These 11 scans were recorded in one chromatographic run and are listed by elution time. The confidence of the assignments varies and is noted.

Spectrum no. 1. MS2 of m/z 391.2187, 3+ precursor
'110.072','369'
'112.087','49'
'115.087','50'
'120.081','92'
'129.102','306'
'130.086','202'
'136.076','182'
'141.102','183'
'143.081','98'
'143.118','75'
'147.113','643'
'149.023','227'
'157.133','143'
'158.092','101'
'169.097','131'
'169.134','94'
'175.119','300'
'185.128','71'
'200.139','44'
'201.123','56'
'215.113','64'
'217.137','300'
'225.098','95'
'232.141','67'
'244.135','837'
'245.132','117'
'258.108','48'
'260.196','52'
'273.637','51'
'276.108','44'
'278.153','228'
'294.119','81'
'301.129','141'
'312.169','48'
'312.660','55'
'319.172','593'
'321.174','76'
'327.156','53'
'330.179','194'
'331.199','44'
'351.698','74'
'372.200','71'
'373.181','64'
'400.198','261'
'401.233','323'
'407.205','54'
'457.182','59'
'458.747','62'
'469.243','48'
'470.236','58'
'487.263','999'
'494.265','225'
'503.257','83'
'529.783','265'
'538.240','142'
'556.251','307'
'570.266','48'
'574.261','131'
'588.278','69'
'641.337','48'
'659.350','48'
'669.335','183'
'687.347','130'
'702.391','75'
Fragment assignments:
mz,ion
175.119,y1 +R
503.257,y5
702.391,y7 +GK(me)
351.698,y7^2
401.233,y8^2 +V
458.747,y9^2 +D
494.265,y10^2 +A
529.783,y11^2 +A
185.128,b2 +LA
158.092,y1-NH3
157.133,a2
112.087,R-NH3 immonium
ID: LAADVGK(me)AGAER (prob. 80%) / LAADVGKAGAE(me)R (prob. 5%) / another sequence or form (prob. 15%)
Organism: Mus musculus

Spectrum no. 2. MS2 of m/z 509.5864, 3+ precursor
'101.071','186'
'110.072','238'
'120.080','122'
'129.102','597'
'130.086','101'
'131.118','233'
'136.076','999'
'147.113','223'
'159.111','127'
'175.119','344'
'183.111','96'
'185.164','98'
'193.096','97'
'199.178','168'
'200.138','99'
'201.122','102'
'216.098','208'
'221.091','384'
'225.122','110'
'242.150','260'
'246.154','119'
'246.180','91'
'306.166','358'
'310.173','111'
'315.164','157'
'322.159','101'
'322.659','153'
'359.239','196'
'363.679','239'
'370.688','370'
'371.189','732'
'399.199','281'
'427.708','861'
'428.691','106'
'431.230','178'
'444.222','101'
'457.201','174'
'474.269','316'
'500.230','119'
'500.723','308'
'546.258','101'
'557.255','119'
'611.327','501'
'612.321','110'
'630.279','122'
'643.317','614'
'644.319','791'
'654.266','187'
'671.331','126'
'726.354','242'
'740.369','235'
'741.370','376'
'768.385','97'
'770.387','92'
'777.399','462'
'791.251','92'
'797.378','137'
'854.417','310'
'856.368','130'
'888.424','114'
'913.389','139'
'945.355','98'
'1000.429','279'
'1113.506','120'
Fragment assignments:
mz,ion
147.113,y1 +K
630.279,y5
856.368,y7 +PE
428.691,y7^2
913.389,y8 +G
457.201,y8^2
1000.429,y9 +S
500.723,y9^2
1113.506,y10 +L
557.255,y10^2
315.164,b3 +VSQ
129.102,y1-H2O
130.086,y1-NH3
159.111,a2
101.071,Q immonium
110.072,H immonium
ID: VSQVLSGPESDH(cam)SK (prob. 65%) / VSQVLSGPESD(cam)HSK (prob. 10%) / another sequence or form (prob. 25%)

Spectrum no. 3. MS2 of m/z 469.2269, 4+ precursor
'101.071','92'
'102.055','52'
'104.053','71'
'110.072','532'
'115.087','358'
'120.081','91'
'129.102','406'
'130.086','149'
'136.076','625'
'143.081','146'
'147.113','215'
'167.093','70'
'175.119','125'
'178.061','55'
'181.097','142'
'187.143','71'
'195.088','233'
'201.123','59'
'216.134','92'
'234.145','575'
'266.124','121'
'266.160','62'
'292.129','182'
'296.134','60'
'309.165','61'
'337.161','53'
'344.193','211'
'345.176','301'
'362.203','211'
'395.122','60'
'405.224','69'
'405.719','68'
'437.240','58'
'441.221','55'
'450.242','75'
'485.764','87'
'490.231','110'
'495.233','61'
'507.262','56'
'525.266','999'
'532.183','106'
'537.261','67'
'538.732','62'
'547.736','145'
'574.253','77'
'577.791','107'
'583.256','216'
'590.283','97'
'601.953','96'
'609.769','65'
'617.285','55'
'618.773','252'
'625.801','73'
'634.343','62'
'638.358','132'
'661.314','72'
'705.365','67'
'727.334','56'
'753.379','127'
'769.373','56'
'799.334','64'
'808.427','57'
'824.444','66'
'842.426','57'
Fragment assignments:
mz,ion
147.113,y1 +K
234.145,y2 +S
362.203,y3 +Q
525.266,y4 +Y
753.379,y6 +DI
769.373,y13^2
143.081,b2 +AA
337.161,b4 +GH
495.233,b6 +TG
705.365,b8 +PL
842.426,b9 +H
485.764,b10^2 +K
618.773,b12^2 +C(triox)D
129.102,y1-H2O
130.086,y1-NH3
216.134,y2-H2O
344.193,y3-H2O
345.176,y3-NH3
507.262,y4-H2O
609.769,b12-H2O^2
115.087,a2
309.165,a4
167.093,int. GH-CO
195.088,int. GH
266.124,int. AGH
266.160,int. HK
292.129,int. YQ
296.134,int. GHT
395.122,int. KC(triox)D
405.224,int. GPLH
532.183,int. HKC(triox)D
101.071,Q immonium
110.072,H immonium
136.076,Y immonium
ID: AAGHTGPLHKC(triox)DIYQSK (prob. 85%) / another sequence or form (prob. 15%)
Precursor mass error: -0.2 ppm; Bonds covered: 12 of 16; Organism: Mus musculus

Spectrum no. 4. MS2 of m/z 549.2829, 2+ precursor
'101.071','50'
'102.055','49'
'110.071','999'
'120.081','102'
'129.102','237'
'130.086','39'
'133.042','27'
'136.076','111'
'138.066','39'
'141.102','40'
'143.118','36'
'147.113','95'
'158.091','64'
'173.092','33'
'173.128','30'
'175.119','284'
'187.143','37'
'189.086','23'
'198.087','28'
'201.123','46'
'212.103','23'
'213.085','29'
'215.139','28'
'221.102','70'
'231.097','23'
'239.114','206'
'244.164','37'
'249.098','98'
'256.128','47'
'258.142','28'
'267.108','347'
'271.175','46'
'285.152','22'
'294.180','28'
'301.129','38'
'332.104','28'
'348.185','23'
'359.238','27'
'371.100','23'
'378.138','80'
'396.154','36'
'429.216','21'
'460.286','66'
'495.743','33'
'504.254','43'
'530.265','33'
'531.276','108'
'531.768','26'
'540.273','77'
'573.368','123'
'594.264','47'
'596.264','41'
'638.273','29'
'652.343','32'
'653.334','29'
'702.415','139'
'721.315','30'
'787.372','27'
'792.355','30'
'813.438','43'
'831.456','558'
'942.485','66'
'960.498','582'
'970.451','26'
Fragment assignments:
mz,ion
175.119,y1 +R
359.238,y3 +AL
460.286,y4 +T
573.368,y5 +I
702.415,y6 +E
831.456,y7 +E
960.498,y8 +E
267.108,b2 +HE
396.154,b3 +E
638.273,b5 +EI
158.091,y1-NH3
271.175,y2-NH3
813.438,y7-H2O
942.485,y8-H2O
249.098,b2-H2O
378.138,b3-H2O
721.315,b6-H2O
792.355,b7-H2O
239.114,a2
540.273,p-H2O^2
173.092,int. TA
187.143,int. IT-CO
215.139,int. IT
102.055,E immonium
110.071,H immonium
ID: HEEEITALR (prob. 99%)
Precursor mass error: -0.0 ppm; Bonds covered: 7 of 8; Organism: Mus musculus; Cleavage: one end was not made by the enzyme

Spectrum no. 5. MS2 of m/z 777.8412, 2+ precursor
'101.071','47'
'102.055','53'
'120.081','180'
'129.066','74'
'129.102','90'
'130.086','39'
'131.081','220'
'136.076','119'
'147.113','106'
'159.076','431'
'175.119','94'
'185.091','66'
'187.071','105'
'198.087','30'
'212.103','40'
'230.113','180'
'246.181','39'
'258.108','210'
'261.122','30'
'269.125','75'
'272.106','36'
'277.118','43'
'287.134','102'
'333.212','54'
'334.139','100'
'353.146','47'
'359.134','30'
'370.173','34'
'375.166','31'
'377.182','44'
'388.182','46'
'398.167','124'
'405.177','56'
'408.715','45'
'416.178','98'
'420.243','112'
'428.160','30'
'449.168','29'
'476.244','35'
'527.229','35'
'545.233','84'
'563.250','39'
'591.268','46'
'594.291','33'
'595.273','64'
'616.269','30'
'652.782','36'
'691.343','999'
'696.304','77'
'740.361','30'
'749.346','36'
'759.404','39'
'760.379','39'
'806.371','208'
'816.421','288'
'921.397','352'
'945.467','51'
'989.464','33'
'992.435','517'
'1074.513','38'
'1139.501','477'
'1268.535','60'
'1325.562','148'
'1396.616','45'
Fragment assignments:
mz,ion
147.113,y1 +K
246.181,y2 +V
333.212,y3 +S
420.243,y4 +S
594.291,y5 +C(pam)
691.343,y6 +P
806.371,y7 +D
921.397,y8 +D
992.435,y9 +A
1139.501,y10 +F
1268.535,y11 +E
1325.562,y12 +G
1396.616,y13 +A
159.076,b2 +SA
230.113,b3 +A
287.134,b4 +G
416.178,b5 +E
563.250,b6 +F
129.102,y1-H2O
130.086,y1-NH3
212.103,b3-H2O
269.125,b4-H2O
398.167,b5-H2O
545.233,b6-H2O
616.269,b7-H2O
131.081,a2
388.182,a5
101.071,int. AG-CO
129.066,int. AG
187.071,int. GE
258.108,int. AGE
272.106,int. PC(pam)
277.118,int. EF
334.139,int. GEF
405.177,int. AGEF
449.168,int. FADD
102.055,E immonium
120.081,F immonium
ID: SAAGEFADDPC(pam)SSVK (prob. 90%)
Precursor mass error: +0.7 ppm; Bonds covered: 13 of 14; Organism: Mus musculus

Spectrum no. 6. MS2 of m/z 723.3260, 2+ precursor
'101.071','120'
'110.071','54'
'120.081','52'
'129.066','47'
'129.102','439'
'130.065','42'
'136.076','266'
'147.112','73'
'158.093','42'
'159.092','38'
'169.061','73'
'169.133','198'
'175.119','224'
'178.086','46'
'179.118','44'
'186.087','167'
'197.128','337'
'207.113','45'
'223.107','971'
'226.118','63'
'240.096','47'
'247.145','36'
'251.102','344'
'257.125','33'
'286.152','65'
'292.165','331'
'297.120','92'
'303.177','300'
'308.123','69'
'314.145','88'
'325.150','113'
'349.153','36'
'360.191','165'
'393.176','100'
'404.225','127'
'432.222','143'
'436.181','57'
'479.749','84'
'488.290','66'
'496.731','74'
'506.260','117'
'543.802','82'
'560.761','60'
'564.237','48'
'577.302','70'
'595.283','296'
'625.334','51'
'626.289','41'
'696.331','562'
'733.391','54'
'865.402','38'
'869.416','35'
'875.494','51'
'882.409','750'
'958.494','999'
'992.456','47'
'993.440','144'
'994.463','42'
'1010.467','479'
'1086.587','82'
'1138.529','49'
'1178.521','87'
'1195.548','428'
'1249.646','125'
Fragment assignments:
mz,ion
175.119,y1 +R
303.177,y2 +Q
432.222,y3 +E
595.283,y4 +Y
696.331,y5 +T
882.409,y6 +W
1010.467,y7 +Q
1138.529,y8 +Q
1195.548,y9 +G
251.102,b2 +SY
308.123,b3 +G
436.181,b4 +Q
564.237,b5 +Q
158.093,y1-NH3
286.152,y2-NH3
992.456,y7-H2O
993.440,y7-NH3
496.731,y7-H2O^2
560.761,y8-H2O^2
1178.521,y9-NH3
223.107,a2
186.087,int. GQ
257.125,int. QQ
314.145,int. GQQ
349.153,int. YGQ
101.071,Q immonium
136.076,Y immonium
159.092,W immonium
ID: SYGQQWTYEQR (prob. 99%)
Precursor mass error: +0.2 ppm; Bonds covered: 9 of 10; Cleavage: one end was not made by the enzyme

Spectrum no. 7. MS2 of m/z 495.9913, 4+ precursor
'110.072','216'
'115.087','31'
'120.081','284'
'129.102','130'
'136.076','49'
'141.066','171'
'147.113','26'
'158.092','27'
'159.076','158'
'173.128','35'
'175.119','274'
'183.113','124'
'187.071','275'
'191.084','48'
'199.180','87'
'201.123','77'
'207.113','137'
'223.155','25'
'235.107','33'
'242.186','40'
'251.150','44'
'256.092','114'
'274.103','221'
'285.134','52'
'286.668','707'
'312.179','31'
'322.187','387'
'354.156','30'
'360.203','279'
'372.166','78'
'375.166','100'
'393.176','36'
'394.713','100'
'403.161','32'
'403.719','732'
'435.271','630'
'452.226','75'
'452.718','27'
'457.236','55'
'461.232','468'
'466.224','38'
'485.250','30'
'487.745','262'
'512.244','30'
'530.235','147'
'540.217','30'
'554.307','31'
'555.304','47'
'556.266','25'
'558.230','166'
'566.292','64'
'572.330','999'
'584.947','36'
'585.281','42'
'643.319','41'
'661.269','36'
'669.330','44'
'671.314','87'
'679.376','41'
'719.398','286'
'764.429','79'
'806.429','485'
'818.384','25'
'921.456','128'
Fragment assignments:
mz,ion
175.119,y1 +R
312.179,y2 +H
554.307,y4 +EL
669.330,y5 +D
584.947,y14^3
158.092,y1-NH3
201.123,a2
110.072,H immonium
585.281,y14^3 M+1
ID: EVSMDDHK(cam)LSLDELHR (prob. 15%) / EVSMDDH(cam)KLSLDELHR (prob. 10%) / (cam)-EVSMDDHKLSLDELHR (prob. 5%) / another sequence or form (prob. 70%)

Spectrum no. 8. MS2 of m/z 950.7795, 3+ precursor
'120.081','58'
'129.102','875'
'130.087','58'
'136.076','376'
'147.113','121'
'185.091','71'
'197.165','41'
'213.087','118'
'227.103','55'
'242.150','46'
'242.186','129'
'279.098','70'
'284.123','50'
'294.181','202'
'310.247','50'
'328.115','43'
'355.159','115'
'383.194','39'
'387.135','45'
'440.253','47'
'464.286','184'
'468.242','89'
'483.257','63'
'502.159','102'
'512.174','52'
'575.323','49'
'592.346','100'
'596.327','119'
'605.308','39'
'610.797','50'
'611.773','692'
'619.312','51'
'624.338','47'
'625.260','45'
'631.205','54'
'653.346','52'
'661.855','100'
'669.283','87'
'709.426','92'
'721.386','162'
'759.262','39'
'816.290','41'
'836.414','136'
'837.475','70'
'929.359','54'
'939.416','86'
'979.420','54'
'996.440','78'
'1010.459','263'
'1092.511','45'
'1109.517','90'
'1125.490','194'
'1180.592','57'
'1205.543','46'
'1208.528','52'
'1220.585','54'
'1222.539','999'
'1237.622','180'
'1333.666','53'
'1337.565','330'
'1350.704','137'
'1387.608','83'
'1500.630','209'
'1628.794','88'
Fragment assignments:
mz,ion
147.113,y1 +K
294.181,y2 +F
464.286,y4 +GL
592.346,y5 +Q
721.386,y6 +E
836.414,y7 +D
1010.459,y8 +C(pam)
1125.490,y9 +D
1222.539,y10 +P
611.773,y10^2
1337.565,y11 +D
669.283,y11^2
1500.630,y12 +Y
242.186,b2 +IK
709.426,b7
837.475,b8 +Q
1180.592,b11 +NND
1237.622,b12 +G
619.312,b12^2
1350.704,b13 +L
1628.794,b15 +YD
129.102,y1-H2O
130.087,y1-NH3
575.323,y5-NH3
1220.585,b12-NH3
610.797,b12-NH3^2
1333.666,b13-NH3
185.091,int. DP-CO
213.087,int. DP
227.103,int. PE
242.150,int. IQ
279.098,int. YD
284.123,int. PEG
328.115,int. DPD
355.159,int. PEGA
387.135,int. PDC(pam)
468.242,int. PEGAI
502.159,int. DPDC(pam)
631.205,int. PDC(pam)DE
759.262,int. PDC(pam)DEQ
120.081,F immonium
136.076,Y immonium
ID: IKPEGAIQNNDGLYDPDC(pam)DEQGLFK (prob. 75%) / another sequence or form (prob. 25%)

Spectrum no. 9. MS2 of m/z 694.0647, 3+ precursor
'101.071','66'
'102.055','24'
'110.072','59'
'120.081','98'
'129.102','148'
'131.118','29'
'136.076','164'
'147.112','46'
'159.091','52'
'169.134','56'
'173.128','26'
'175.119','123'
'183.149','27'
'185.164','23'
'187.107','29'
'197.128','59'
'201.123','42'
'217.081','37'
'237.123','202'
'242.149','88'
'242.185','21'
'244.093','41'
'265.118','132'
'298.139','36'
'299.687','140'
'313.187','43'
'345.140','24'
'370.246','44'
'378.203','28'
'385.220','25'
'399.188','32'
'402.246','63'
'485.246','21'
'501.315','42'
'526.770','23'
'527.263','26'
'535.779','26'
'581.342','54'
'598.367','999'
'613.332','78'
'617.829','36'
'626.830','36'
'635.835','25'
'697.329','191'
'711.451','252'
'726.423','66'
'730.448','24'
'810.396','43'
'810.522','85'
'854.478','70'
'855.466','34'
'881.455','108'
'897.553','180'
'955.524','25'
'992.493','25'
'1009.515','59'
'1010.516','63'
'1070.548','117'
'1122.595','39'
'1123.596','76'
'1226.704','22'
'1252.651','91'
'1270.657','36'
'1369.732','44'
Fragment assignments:
mz,ion
175.119,y1 +R
402.246,y3 +IN
501.315,y4 +V
598.367,y5 +P
299.687,y5^2
711.451,y6 +I
810.522,y7 +V
897.553,y8 +S
1226.704,y11 +TDL
242.185,b2 +KL
370.246,b3 +Q
613.332,b5 +N(deam)Q
726.423,b6 +L
854.478,b7 +Q
955.524,b8 +T
1070.548,b9 +D
535.779,b9^2
1270.657,b11 +LS
635.835,b11^2
1369.732,b12 +V
385.220,y3-NH3
581.342,y5-NH3
526.770,b9-H2O^2
527.263,b9-NH3^2
1252.651,b11-H2O
626.830,b11-H2O^2
169.134,int. PV-CO
173.128,int. LS-CO
187.107,int. SV
197.128,int. PV
201.123,int. LS
217.081,int. TD
242.149,int. LQ
244.093,int. QN(deam)
345.140,int. QTD
101.071,Q immonium
ID: KLQN(deam)QLQTDLSVIPVINR (prob. 65%) / KLQNQ(deam)LQTDLSVIPVINR (prob. 30%)
Organism: Mus musculus

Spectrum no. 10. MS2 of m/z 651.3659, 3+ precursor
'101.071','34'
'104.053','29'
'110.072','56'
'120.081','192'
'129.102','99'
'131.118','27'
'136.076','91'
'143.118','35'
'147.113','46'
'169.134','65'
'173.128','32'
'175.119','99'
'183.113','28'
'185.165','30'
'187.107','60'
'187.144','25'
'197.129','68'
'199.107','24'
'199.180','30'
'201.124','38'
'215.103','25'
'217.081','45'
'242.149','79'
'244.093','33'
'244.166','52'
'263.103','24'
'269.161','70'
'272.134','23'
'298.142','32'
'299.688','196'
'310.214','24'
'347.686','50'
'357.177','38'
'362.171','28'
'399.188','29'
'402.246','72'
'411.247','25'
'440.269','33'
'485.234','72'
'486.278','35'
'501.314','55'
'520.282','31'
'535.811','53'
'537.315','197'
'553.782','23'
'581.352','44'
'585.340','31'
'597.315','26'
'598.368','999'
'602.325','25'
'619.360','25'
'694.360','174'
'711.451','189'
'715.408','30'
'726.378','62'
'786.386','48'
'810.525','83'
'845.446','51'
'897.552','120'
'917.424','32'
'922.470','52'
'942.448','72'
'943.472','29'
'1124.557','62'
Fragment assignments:
mz,ion
175.119,y1 +R
402.246,y3 +IN
501.314,y4 +V
598.368,y5 +P
299.688,y5^2
711.451,y6 +I
810.525,y7 +V
897.552,y8 +S
242.149,b2 +LQ
357.177,b3 +N(deam)
485.234,b4 +Q
726.378,b6 +LQ
942.448,b8 +TD
272.134,y2-NH3
1124.557,b10-H2O
169.134,int. PV-CO
173.128,int. LS-CO
183.113,int. LS-H2O
187.107,int. SV
197.129,int. PV
201.124,int. LS
217.081,int. TD
244.093,int. QN(deam)
310.214,int. VIP
101.071,Q immonium
ID: LQN(deam)QLQTDLSVIPVINR (prob. 95%)
Precursor mass error: +1.0 ppm; Bonds covered: 12 of 16; Organism: Mus musculus

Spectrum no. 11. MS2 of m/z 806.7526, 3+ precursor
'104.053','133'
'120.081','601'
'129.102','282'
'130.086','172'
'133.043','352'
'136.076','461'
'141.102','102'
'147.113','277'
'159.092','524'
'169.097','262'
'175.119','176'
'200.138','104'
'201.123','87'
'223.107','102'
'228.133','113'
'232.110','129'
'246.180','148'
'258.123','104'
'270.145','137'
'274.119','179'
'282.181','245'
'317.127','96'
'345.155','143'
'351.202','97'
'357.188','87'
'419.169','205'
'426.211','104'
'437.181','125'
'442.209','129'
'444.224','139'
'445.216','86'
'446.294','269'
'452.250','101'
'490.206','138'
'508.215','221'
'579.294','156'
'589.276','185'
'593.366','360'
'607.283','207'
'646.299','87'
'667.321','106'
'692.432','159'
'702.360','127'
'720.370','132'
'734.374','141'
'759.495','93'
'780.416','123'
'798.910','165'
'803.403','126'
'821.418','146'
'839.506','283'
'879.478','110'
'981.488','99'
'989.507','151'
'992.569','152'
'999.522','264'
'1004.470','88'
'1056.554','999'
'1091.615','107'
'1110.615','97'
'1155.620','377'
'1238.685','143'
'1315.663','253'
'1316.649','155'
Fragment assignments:
mz,ion
147.113,y1 +K
246.180,y2 +V
446.294,y4 +SL
593.366,y5 +F
692.432,y6 +V
839.506,y7 +F
999.522,y8 +C(cam)
1056.554,y9 +G
1155.620,y10 +V
1315.663,y11 +C(cam)
798.910,y14^2 +PAL
437.181,b3 +YSW
508.215,b4 +A
607.283,b5 +V
720.370,b6 +I
821.418,b7 +T
989.507,b9 +PA
129.102,y1-H2O
130.086,y1-NH3
419.169,b3-H2O
490.206,b4-H2O
589.276,b5-H2O
702.360,b6-H2O
803.403,b7-H2O
223.107,a2
579.294,a5
141.102,int. PA-CO
169.097,int. PA
201.123,int. SL
258.123,int. WA
270.145,int. TPA
274.119,int. SW
282.181,int. PAL
317.127,int. C(cam)VG
345.155,int. SWA
357.188,int. WAV
442.209,int. PALC(cam)
444.224,int. SWAV
120.081,F immonium
133.043,C(cam) immonium
136.076,Y immonium
159.092,W immonium
ID: YSWAVITPALC(cam)VGC(cam)FVFSLVK as its M+1 isotope (prob. 99%)
Bonds covered: 16 of 20; Organism: Mus musculus

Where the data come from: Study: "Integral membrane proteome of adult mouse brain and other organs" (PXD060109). Sample species: Mus musculus. Experimental condition: genotype: wild type; material: intestine; extract: integral membrane fraction (carbonate-extracted); time: adult. Cleavage enzyme: trypsin.